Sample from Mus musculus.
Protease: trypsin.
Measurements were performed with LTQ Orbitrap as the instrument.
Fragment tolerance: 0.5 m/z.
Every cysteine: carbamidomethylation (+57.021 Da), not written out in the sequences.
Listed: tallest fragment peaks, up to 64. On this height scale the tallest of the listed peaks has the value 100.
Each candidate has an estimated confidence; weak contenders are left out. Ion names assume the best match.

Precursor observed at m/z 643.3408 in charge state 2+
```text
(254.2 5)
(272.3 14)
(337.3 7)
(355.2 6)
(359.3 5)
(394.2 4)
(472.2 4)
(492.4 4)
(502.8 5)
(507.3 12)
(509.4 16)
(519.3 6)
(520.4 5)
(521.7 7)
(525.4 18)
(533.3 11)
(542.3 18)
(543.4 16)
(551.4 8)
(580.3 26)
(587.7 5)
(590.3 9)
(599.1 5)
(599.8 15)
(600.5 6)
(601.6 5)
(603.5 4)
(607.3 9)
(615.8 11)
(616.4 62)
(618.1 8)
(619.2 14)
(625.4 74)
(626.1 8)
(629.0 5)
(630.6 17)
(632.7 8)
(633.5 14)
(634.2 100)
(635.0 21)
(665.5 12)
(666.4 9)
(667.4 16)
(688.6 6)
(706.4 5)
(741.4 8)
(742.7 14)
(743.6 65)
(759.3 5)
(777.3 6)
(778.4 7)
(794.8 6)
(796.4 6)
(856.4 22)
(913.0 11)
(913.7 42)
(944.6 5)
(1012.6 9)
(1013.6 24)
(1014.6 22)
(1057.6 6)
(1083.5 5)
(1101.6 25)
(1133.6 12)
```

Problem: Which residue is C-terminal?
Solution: Residue: lysine (K).

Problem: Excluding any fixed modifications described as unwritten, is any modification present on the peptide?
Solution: Yes, the peptide carries a heavy SILAC label on K12.

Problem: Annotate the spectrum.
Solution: prec-H2O(2+) at 634.2 | y6 at 743.6 | y8 at 913.7 | y5 at 580.3 | y10 at 1101.6 | y7 at 856.4 | b6-H2O at 525.4 | y4 at 509.4 | y11(2+) at 599.8 | b3 at 272.3 | b11 at 1133.6 | y10(2+) at 551.4 | b7-H2O at 688.6 | b8 at 777.3 | b4-H2O at 355.2 | b7 at 706.4 | b8-H2O at 759.3 | y10-H2O at 1083.5 | b3-H2O at 254.2 | y4-NH3 at 492.4

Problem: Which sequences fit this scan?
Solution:
1. SPSTGLYANLEK[+6.0201] (99%)